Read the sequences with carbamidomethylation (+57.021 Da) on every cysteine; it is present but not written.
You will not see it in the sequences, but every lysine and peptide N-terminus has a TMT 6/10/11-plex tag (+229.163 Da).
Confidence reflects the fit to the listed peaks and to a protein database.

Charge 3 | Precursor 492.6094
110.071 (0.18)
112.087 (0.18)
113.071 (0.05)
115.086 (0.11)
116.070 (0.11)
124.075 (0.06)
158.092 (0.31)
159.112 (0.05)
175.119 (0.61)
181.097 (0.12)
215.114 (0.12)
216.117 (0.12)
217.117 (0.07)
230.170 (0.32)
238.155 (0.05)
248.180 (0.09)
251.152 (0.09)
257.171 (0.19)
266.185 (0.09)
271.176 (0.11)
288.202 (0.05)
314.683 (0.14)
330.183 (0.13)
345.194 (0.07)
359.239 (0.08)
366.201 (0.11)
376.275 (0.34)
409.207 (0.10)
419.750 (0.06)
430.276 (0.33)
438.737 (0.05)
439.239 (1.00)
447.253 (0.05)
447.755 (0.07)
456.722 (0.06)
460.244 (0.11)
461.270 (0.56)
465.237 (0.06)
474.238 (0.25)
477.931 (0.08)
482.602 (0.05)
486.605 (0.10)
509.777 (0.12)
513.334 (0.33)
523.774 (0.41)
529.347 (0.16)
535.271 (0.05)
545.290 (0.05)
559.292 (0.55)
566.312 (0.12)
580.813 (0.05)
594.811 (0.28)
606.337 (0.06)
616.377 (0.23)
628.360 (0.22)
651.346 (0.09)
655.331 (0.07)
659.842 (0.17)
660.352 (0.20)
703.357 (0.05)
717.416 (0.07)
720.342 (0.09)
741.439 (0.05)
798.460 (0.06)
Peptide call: DRGNSTSVAALR - 99%
Mass error: +0.6 ppm; Matched intensity: 43%; Bonds covered: 8 of 11; Protein: BCR activator of RhoGEF and GTPase (BCR, E1C0M5); Position in protein: 205-216; Species: Gallus gallus; Measured neutral mass: 1474.806 Da
What each peak is:
immonium R-NH3 112.087
y1-NH3 158.092
y1 175.119
whole tag 230.170
b2^2 251.152
y2-NH3 271.176
y2 288.202
b1 345.194
y3 359.239
y4 430.276
b7-H2O^2 465.237
b7^2 474.238
precursor-H2O^3 486.605
b8^2 523.774
y5 529.347
b9^2 559.292
y11^2 566.312
b10^2 594.811
y6 616.377
b11^2 651.346
b4-NH3 655.331

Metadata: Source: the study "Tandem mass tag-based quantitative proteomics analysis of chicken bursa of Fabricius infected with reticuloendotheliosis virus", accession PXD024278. The biological material was derived from Gallus gallus. Sample details: strain: specific-pathogen-free chicken; material: bursa of Fabricius; fraction: 5. Digestion: trypsin. Peptides were fragmented with HCD and the spectra were recorded on Q Exactive Plus.